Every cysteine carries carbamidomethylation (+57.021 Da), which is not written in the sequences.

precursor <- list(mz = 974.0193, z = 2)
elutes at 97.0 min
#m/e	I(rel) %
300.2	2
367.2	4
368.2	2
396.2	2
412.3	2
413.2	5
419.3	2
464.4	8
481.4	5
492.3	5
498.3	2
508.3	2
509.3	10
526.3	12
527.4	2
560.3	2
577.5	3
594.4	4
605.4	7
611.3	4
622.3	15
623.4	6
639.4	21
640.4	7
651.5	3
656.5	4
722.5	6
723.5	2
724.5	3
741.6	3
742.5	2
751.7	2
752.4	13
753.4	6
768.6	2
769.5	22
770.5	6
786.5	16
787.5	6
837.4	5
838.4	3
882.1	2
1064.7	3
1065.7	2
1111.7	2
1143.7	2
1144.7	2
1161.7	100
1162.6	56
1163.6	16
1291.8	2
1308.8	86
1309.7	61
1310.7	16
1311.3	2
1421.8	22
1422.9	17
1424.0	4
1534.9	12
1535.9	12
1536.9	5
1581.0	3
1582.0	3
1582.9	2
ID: NANILIFPNLDAGNIGYK - 99%
Modifications: none
Calculated mass: 1946.0262 Da
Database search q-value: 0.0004
Organism: Mesomycoplasma hyopneumoniae
Matched peaks: 300.2: b3; 367.2: y3; 396.2: b4-NH3; 413.2: b4; 498.3: a5; 508.3: b5-H2O; 509.3: b5-NH3; 526.3: b5; 527.4: b5 13C; 577.5: y5-NH3; 594.4: y5; 622.3: b6-NH3; 623.4: b6-NH3 13C; 639.4: b6; 640.4: b6 13C; 651.5: y6; 722.5: y7; 723.5: y7 13C; 768.6: b7-H2O; 769.5: b7-NH3; 770.5: b7-NH3 13C; 786.5: b7; 787.5: b7 13C; 837.4: y8; 838.4: y8 13C; 1064.7: y10; 1065.7: y10 13C; 1143.7: y11-H2O; 1144.7: y11-NH3; 1161.7: y11; 1162.6: y11 13C; 1291.8: y12-NH3; 1308.8: y12; 1309.7: y12 13C; 1421.8: y13; 1422.9: y13 13C; 1534.9: y14; 1535.9: y14 13C; 1581.0: b15; 1582.0: b15 13C

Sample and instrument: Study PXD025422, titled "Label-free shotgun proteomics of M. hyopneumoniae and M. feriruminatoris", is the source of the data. The study's record names Mesomycoplasma hyopneumoniae 232 and Mycoplasma feriruminatoris. Sample conditions: strain: 232; material: cells; medium: Hayflick medium without glucose with 0.5% sodium pyruvate; time: 48 h growth. Proteins were proteolysed with trypsin. Instrument: LTQ Orbitrap Velos; fragmentation: CID. Low-resolution MS/MS; allow 0.5 m/z on fragment masses.